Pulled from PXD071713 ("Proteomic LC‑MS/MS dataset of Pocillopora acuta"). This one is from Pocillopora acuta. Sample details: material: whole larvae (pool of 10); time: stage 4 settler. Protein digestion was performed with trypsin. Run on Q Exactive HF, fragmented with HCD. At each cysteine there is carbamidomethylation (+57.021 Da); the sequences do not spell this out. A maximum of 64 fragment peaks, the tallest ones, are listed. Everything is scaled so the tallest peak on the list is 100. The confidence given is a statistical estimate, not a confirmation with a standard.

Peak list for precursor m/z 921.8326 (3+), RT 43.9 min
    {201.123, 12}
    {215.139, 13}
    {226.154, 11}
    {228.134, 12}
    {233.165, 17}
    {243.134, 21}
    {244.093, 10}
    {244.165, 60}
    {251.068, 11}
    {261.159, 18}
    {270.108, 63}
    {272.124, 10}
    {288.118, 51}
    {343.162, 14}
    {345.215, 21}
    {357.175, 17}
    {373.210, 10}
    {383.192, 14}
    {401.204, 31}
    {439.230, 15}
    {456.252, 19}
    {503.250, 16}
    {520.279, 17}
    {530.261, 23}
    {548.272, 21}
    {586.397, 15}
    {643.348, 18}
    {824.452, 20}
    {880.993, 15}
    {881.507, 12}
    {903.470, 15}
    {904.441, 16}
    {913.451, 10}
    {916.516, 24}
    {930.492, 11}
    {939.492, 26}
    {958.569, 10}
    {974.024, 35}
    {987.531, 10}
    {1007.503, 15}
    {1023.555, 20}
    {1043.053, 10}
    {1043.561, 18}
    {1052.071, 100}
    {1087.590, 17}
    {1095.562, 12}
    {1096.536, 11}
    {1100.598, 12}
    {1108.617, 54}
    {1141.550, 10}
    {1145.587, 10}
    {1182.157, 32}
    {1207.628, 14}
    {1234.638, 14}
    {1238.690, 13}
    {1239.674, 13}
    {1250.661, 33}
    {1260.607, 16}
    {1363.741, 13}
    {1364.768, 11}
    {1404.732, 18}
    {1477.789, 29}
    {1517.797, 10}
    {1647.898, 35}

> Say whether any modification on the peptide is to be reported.
No, none.

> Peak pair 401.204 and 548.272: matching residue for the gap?
That is a gap of 147.068, so it matches phenylalanine (F) (residue mass 147.068).

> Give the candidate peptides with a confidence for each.
GTELFLGVDALGLNIYEKEDKLTPK - confident

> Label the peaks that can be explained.
244.17 is y2, 345.22 is y3, 586.40 is y5, 958.57 is y8, 1087.59 is y9, 1250.66 is y10, 1363.74 is y11, 1477.79 is y12, 1647.90 is y14, 824.45 is y14^2+, 880.99 is y15^2+, 916.52 is y16^2+, 974.02 is y17^2+, 1023.56 is y18^2+, 1052.07 is y19^2+, 1108.62 is y20^2+, 1182.16 is y21^2+, 1238.69 is y22^2+, 288.12 is b3, 401.20 is b4, 548.27 is b5, 226.15 is y2-H2O, 1043.05 is y19-H2O^2+, 1043.56 is y19-NH3^2+, 270.11 is b3-H2O, 383.19 is b4-H2O, 530.26 is b5-H2O, 643.35 is b6-H2O, 373.21 is a4, 520.28 is a5, 215.14 is int(LT), 228.13 is int(LN), 233.17 is int(LF-CO), 243.13 is int(EL), 261.16 is int(LF), 272.12 is int(GVD), 343.16 is int(GVDA), 357.18 is int(DALG)

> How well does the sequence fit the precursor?
The calculated m/z equals 921.8320; accordingly, the error equals +0.6 ppm.

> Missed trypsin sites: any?
The enzyme failed to cut after K18 and K21, giving a count of 2.